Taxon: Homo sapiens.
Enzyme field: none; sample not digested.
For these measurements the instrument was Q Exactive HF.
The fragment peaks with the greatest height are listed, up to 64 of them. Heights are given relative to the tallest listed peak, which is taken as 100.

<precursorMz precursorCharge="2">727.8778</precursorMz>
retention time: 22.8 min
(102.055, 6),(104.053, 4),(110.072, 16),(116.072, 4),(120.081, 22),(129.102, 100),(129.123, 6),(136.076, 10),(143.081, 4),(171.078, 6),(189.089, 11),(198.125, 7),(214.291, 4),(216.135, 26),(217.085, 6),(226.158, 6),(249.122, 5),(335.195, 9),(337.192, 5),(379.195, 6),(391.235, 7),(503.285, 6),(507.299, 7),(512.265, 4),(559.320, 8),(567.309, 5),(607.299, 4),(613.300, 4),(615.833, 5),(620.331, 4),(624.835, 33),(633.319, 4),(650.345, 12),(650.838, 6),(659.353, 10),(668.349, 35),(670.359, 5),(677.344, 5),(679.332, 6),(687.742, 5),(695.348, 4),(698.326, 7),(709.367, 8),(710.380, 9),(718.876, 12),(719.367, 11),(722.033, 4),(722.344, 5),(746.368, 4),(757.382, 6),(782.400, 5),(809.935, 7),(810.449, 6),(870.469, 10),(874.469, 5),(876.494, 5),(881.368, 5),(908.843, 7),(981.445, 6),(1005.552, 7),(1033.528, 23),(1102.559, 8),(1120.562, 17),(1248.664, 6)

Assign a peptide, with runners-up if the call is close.
DEKLRDLYSKST
Conf.: secure, 99%

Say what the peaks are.
y1-18 102.06
immonium Y 136.08
y2-18 189.09
a2 217.09
y3 335.20
b6^2 379.20
b10-18^2 615.83
b10^2 624.84
b11-18^2 659.35
b11^2 668.35
y11^2 670.36
parent-18^2 718.88
parent-17^2 719.37
b6 757.38
b7 870.47
b8 1033.53
b9-18 1102.56
b9 1120.56
b10 1248.66

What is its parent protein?
Apolipoprotein C-II (APOC2, P02655), residues 68 to 79.